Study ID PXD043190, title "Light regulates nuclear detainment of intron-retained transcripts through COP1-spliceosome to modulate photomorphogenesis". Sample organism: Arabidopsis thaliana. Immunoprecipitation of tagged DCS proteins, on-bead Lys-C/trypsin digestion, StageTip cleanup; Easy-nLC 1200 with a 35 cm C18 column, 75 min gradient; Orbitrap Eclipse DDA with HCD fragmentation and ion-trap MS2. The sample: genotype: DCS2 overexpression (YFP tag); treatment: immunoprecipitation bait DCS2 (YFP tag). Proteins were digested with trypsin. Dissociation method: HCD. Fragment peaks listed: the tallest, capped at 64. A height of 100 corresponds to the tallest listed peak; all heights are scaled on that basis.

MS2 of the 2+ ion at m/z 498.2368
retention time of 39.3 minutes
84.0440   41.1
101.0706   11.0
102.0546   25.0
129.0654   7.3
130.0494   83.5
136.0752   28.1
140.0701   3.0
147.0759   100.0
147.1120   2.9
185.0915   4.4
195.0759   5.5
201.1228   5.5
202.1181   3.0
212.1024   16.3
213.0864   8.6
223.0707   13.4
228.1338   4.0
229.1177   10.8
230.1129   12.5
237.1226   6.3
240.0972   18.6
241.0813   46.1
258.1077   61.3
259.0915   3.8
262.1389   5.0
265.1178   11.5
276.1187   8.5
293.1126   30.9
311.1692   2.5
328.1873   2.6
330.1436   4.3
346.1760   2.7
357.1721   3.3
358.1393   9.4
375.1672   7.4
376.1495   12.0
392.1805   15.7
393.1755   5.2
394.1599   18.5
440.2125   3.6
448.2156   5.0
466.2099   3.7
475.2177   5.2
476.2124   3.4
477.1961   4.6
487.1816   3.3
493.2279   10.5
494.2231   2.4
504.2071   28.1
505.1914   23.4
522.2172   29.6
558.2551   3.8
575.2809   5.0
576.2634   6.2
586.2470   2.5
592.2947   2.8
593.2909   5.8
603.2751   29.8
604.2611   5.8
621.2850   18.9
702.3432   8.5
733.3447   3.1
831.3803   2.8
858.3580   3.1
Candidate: QTYEVVEQ
Match probability: 0.99
Mods: none
Calculated monoisotopic mass: 994.4607 Da
Precursor mass error: -1.7 ppm
Bonds covered: 6 of 7
Protein: DEAD-box ATP-dependent RNA helicase 35 (RH35, Q9LU46)
Measured neutral mass: 994.459 Da
Cleavage: one end was not made by the enzyme
Residues whose order the peaks leave open: Q1-T2
Peak labels: 147.0759 -> y_1 | 276.1187 -> y_2 | 230.1129 -> b_2 | 393.1755 -> b_3 | 522.2172 -> b_4 | 621.2850 -> b_5 | 129.0654 -> y_1-H2O | 130.0494 -> y_1-NH3 | 258.1077 -> y_2-H2O | 259.0915 -> y_2-NH3 | 357.1721 -> y_3-H2O | 212.1024 -> b_2-H2O | 213.0864 -> b_2-NH3 | 375.1672 -> b_3-H2O | 376.1495 -> b_3-NH3 | 504.2071 -> b_4-H2O | 505.1914 -> b_4-NH3 | 603.2751 -> b_5-H2O | 604.2611 -> b_5-NH3 | 702.3432 -> b_6-H2O | 831.3803 -> b_7-H2O | 101.0706 -> a_1 | 202.1181 -> a_2 | 494.2231 -> a_4 | 593.2909 -> a_5 | 201.1228 -> internal EV-CO | 229.1177 -> internal EV | 237.1226 -> internal TY-CO | 265.1178 -> internal TY | 293.1126 -> internal YE | 328.1873 -> internal EVV | 392.1805 -> internal YEV | 394.1599 -> internal TYE | 493.2279 -> internal TYEV | 84.0440 -> imm. E-H2O | 102.0546 -> imm. E | 136.0752 -> imm. Y